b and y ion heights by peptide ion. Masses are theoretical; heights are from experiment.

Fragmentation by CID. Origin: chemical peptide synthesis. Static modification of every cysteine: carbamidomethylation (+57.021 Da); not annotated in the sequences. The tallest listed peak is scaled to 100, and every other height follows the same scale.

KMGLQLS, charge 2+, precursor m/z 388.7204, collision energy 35
{"mz": 106.050, "i": 1} = y1
{"mz": 219.134, "i": 28} = y2
{"mz": 260.143, "i": 9} = b2
{"mz": 279.657, "i": 7} = b5^2
{"mz": 317.164, "i": 2} = b3
{"mz": 336.199, "i": 46} = b6^2
{"mz": 347.193, "i": 12} = y3
{"mz": 430.248, "i": 17} = b4
{"mz": 460.277, "i": 1} = y4
{"mz": 517.298, "i": 10} = y5
{"mz": 558.307, "i": 67} = b5
{"mz": 648.339, "i": 1} = y6
{"mz": 671.391, "i": 100} = b6

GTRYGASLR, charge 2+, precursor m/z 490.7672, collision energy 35
{"mz": 159.076, "i": 6} = b2
{"mz": 175.119, "i": 36} = y1
{"mz": 252.150, "i": 1} = y5^2
{"mz": 268.135, "i": 1} = b5^2
{"mz": 288.203, "i": 8} = y2
{"mz": 315.178, "i": 23} = b3
{"mz": 333.682, "i": 2} = y6^2
{"mz": 347.169, "i": 1} = b7^2
{"mz": 375.235, "i": 13} = y3
{"mz": 403.711, "i": 33} = b8^2
{"mz": 411.733, "i": 13} = y7^2
{"mz": 446.272, "i": 13} = y4
{"mz": 462.257, "i": 4} = y8^2
{"mz": 478.241, "i": 5} = b4
{"mz": 503.294, "i": 62} = y5
{"mz": 535.262, "i": 4} = b5
{"mz": 606.299, "i": 18} = b6
{"mz": 666.357, "i": 100} = y6
{"mz": 693.331, "i": 33} = b7
{"mz": 806.416, "i": 60} = b8
{"mz": 822.458, "i": 1} = y7

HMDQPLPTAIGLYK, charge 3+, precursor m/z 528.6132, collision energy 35
{"mz": 192.570, "i": 1} = b3^2
{"mz": 212.134, "i": 1} = y3^2
{"mz": 256.600, "i": 1} = b4^2
{"mz": 269.107, "i": 1} = b2
{"mz": 297.186, "i": 1} = y5^2
{"mz": 305.126, "i": 68} = b5^2
{"mz": 310.176, "i": 1} = y2
{"mz": 332.705, "i": 1} = y6^2
{"mz": 361.668, "i": 100} = b6^2
{"mz": 383.229, "i": 1} = y7^2
{"mz": 384.134, "i": 1} = b3
{"mz": 410.195, "i": 1} = b7^2
{"mz": 423.260, "i": 7} = y3
{"mz": 431.755, "i": 46} = y8^2
{"mz": 460.718, "i": 1} = b8^2
{"mz": 480.282, "i": 1} = y4
{"mz": 488.297, "i": 1} = y9^2
{"mz": 496.237, "i": 3} = b9^2
{"mz": 512.192, "i": 42} = b4
{"mz": 536.824, "i": 1} = y10^2
{"mz": 552.779, "i": 1} = b10^2
{"mz": 581.290, "i": 1} = b11^2
{"mz": 593.366, "i": 2} = y5
{"mz": 609.245, "i": 2} = b5
{"mz": 637.832, "i": 1} = b12^2
{"mz": 658.366, "i": 1} = y12^2
{"mz": 664.403, "i": 1} = y6
{"mz": 719.363, "i": 1} = b13^2
{"mz": 722.329, "i": 22} = b6
{"mz": 765.451, "i": 1} = y7
{"mz": 819.382, "i": 1} = b7
{"mz": 862.503, "i": 96} = y8
{"mz": 920.429, "i": 1} = b8
{"mz": 975.587, "i": 1} = y9
{"mz": 991.467, "i": 1} = b9
{"mz": 1072.640, "i": 1} = y10
{"mz": 1104.551, "i": 1} = b10
{"mz": 1161.572, "i": 1} = b11

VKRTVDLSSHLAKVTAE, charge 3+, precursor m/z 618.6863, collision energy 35
{"mz": 219.098, "i": 7} = y2
{"mz": 228.171, "i": 4} = b2
{"mz": 243.163, "i": 4} = b4^2
{"mz": 274.158, "i": 1} = y5^2
{"mz": 320.145, "i": 4} = y3
{"mz": 350.211, "i": 4} = b6^2
{"mz": 366.219, "i": 2} = y7^2
{"mz": 384.272, "i": 6} = b3
{"mz": 406.753, "i": 5} = b7^2
{"mz": 419.214, "i": 7} = y4
{"mz": 434.748, "i": 31} = y8^2
{"mz": 450.269, "i": 7} = b8^2
{"mz": 478.264, "i": 14} = y9^2
{"mz": 485.319, "i": 14} = b4
{"mz": 493.785, "i": 7} = b9^2
{"mz": 521.780, "i": 14} = y10^2
{"mz": 547.309, "i": 21} = y5
{"mz": 562.315, "i": 60} = b10^2
{"mz": 578.322, "i": 78} = y11^2
{"mz": 584.388, "i": 17} = b5
{"mz": 618.346, "i": 1} = y6
{"mz": 654.375, "i": 56} = b12^2
{"mz": 685.370, "i": 4} = y13^2
{"mz": 699.415, "i": 100} = b6
{"mz": 718.423, "i": 35} = b13^2
{"mz": 731.430, "i": 47} = y7
{"mz": 735.894, "i": 11} = y14^2
{"mz": 767.957, "i": 37} = b14^2
{"mz": 812.499, "i": 14} = b7
{"mz": 818.481, "i": 47} = b15^2
{"mz": 868.489, "i": 10} = y8
{"mz": 899.531, "i": 8} = b8
{"mz": 955.521, "i": 5} = y9
{"mz": 986.563, "i": 13} = b9
{"mz": 1042.553, "i": 1} = y10
{"mz": 1123.622, "i": 1} = b10
{"mz": 1155.637, "i": 1} = y11
{"mz": 1236.706, "i": 1} = b11
{"mz": 1307.743, "i": 1} = b12

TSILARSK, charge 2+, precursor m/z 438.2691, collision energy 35
{"mz": 147.113, "i": 4} = y1
{"mz": 189.087, "i": 15} = b2
{"mz": 231.145, "i": 1} = y4^2
{"mz": 234.145, "i": 4} = y2
{"mz": 287.687, "i": 2} = y5^2
{"mz": 302.171, "i": 16} = b3
{"mz": 321.700, "i": 1} = b6^2
{"mz": 344.229, "i": 60} = y6^2
{"mz": 365.216, "i": 2} = b7^2
{"mz": 387.745, "i": 23} = y7^2
{"mz": 390.246, "i": 12} = y3
{"mz": 415.255, "i": 14} = b4
{"mz": 461.283, "i": 61} = y4
{"mz": 486.292, "i": 2} = b5
{"mz": 574.367, "i": 100} = y5
{"mz": 642.393, "i": 8} = b6
{"mz": 687.451, "i": 40} = y6
{"mz": 729.425, "i": 7} = b7
{"mz": 774.483, "i": 2} = y7